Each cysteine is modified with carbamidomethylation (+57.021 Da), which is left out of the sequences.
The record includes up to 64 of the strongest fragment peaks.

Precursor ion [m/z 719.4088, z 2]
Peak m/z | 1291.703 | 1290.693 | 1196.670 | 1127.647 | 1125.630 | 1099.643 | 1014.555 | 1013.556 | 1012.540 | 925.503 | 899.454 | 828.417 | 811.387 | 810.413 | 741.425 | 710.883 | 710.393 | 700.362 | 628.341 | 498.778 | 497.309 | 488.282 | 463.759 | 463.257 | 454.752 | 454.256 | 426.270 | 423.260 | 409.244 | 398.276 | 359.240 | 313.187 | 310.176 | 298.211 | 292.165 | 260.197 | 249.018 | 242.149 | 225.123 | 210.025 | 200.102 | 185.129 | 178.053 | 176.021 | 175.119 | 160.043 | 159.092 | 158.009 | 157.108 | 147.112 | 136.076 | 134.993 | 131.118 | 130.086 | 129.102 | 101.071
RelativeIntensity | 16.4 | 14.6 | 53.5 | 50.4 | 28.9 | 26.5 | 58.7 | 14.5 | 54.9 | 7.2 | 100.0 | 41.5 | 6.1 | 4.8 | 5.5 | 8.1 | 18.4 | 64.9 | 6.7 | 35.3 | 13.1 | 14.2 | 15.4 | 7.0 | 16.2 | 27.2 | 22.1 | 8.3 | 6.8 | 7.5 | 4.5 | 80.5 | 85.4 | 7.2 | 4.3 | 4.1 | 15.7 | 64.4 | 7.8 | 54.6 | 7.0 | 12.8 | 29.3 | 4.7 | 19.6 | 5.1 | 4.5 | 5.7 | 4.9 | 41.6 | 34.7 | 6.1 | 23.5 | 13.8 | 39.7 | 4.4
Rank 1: LQALLAQPDELAR [99%]
Modifications: none | Chemical formula: C63H108N18O20 | Share of listed intensity explained: 47% | Backbone bonds with an ion: 9 of 12 | Protein: AAA family ATPase (PA3728, Q9HXR4) | Position in protein: 954-966 | Protein's organism: Pseudomonas aeruginosa | Stretches of unproven order: L1-Q2, P8-D9, L11-A12
Peak annotations: 101.071 imm Q; 157.108 y1-H2O; 175.119 y1; 185.129 internal AL; 200.102 internal QA; 225.123 b2-NH3; 242.149 b2; 298.211 internal ALL; 313.187 b3; 359.240 y3; 398.276 a4; 409.244 b4-NH3; 426.270 b4; 488.282 y4; 700.362 y6; 710.393 prec-H2O 2+; 810.413 y7-H2O; 811.387 y7-NH3; 828.417 y7; 899.454 y8; 1012.540 y9; 1125.630 y10; 1196.670 y11
Probably mixed in: RQETLLTTAIYK, charge 2, m/z 718.91; its peaks: 147.112 y1; 310.176 y2; 423.260 y3; 628.341 b5; 741.425 b6; 1014.555 b9; 1127.647 b10

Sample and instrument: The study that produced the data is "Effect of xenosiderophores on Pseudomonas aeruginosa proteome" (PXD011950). The material is from Pseudomonas aeruginosa PAO1. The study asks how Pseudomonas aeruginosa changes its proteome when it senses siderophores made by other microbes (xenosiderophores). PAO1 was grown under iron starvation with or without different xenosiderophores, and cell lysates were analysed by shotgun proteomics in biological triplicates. Conditions of this sample: strain: PAO1; material: cell lysate; medium: iron-starvation medium. Proteolysis was carried out with trypsin. Recorded on Q Exactive.